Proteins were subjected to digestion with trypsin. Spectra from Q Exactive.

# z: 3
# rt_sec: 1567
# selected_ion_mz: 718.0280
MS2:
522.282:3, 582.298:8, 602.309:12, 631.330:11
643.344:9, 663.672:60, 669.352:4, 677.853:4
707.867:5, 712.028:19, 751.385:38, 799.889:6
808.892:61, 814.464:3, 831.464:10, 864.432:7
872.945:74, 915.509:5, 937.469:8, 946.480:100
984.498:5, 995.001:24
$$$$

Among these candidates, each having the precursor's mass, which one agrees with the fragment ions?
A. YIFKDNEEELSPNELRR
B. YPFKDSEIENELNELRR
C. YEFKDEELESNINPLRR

Chosen: B (YPFKDSEIENELNELRR). Matches (b and y ions) = 1 for A, 8 for B and 1 for C.

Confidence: confident, 99%
Marked peaks: y8²⁺ at 522.28 | y10²⁺ at 643.34 | y11²⁺ at 707.87 | y12²⁺ at 751.39 | y13²⁺ at 808.89 | y14²⁺ at 872.95 | y14³⁺ at 582.30 | y15²⁺ at 946.48 | y16²⁺ at 995.00 | y16³⁺ at 663.67 | y13-H2O²⁺ at 799.89 | y14-NH3²⁺ at 864.43 | y15-H2O²⁺ at 937.47 | prec-H2O³⁺ at 712.03